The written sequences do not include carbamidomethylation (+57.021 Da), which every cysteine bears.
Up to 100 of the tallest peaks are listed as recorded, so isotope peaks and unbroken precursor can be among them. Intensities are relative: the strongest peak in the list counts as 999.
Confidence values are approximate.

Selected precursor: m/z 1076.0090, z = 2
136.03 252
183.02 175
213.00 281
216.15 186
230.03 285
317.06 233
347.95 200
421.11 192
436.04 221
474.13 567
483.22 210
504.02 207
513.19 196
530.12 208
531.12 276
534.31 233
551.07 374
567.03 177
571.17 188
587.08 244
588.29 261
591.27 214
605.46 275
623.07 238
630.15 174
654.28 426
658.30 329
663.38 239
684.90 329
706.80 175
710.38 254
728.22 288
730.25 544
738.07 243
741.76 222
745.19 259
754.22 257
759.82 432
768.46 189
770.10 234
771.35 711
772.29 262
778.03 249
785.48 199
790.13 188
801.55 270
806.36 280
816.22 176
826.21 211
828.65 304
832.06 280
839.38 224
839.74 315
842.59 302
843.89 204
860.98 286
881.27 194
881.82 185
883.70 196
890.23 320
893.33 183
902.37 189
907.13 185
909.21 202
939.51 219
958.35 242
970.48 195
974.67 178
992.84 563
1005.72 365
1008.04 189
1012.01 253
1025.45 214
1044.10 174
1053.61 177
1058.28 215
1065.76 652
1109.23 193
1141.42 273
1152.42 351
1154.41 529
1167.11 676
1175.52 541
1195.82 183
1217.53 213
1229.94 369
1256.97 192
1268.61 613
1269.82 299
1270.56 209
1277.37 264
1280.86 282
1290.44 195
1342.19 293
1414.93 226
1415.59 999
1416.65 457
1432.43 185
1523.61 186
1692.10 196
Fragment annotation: immonium Y at 136.03, b2-H2O at 213.00, a3 at 317.06, y5 at 474.13, b5 at 623.07, y8 at 771.35, y8 isotope at 772.29, y20^2+ at 1025.45, y12 at 1154.41, y14 at 1268.61, y15 at 1415.59, y15 isotope at 1416.65
Peptide call: TENDYLFGGPGNDALIGGQGR
Estimated probability: 90%
Other contenders: none
Mods: none
Elemental formula: C92H139N27O33
Calculated mass: 2150.0029 Da
Explained intensity: 19%
Cleavages seen: 7 of 20
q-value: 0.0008
Protein match: Na-Ca exchanger/integrin-beta4 (Tery_4754, Q10VL5)
Observed mass: 2150.003 Da

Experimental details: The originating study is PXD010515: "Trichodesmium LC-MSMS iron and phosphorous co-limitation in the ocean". The sample was obtained from Trichodesmium erythraeum IMS101. Proteolysis was carried out with trypsin. Instrument used: Orbitrap Fusion. Fragment masses are of low resolution, good to about 0.5 m/z.